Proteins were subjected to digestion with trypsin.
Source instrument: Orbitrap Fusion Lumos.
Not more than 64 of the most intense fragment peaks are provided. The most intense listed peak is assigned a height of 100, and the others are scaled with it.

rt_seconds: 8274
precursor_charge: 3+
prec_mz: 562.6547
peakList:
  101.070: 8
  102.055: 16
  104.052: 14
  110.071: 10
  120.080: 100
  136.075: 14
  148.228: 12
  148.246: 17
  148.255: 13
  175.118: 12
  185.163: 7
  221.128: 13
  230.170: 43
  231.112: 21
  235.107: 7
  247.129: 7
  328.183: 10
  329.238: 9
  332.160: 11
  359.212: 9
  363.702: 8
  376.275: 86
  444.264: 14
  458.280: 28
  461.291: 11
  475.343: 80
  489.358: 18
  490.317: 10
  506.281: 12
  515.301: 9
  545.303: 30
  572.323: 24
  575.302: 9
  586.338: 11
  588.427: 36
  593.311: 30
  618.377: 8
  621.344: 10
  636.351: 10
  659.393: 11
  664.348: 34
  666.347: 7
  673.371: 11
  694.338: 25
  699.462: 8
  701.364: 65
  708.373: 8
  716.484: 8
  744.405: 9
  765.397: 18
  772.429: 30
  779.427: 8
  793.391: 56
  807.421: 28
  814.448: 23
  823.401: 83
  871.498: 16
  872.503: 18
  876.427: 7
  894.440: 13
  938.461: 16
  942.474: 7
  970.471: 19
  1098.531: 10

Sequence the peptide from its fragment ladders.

A precursor at m/z 562.6547 with charge 3+ means a neutral mass of 1684.942 Da.

y ladder, read from the C-terminal end, beginning with water plus a proton (19.018):
y1 376.275: +357.257 = K(+229.16)
y2 475.343: +99.068 = V
y3 588.427: +113.084 = L/I
y4 716.484: +128.057 = Q
Subtracting the last y ion from MH+: 969.47 = unidentified residues

Take a proton (1.007) as the start and read the b series from the N-terminus:
b2 458.280: +457.273 = possibly D + L/I, or E + V, or M + P, after taking off the terminal +229.16 (order not shown)
b3 621.344: +163.064 = Y
b4 708.373: +87.029 = S
b5 823.401: +115.028 = D
b6 970.471: +147.070 = F
b7 1098.531: +128.060 = Q
Last b -> MH+ - H2O (whole peptide): 569.41 = unidentified residues

From these steps alone: <457.273>YSDFQLVK[+229.1629]. L = Leu or Ile.

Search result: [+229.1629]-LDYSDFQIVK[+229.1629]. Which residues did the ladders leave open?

457.273 = [+229.1629]-LD (calculated 457.274)
Peptide mass: 1684.944 Da (calculated).

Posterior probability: 0.99
Explained peaks: imm(Q) at 101.07 | imm(F) at 120.08 | imm(Y) at 136.08 | intact tag at 230.17 | y1 at 376.28 | b2 at 458.28 | y2 at 475.34 | y3 at 588.43 | b3 at 621.34 | y4-NH3 at 699.46 | b4 at 708.37 | y4 at 716.48 | b5 at 823.40 | a6 at 942.47 | b6 at 970.47 | b7 at 1098.53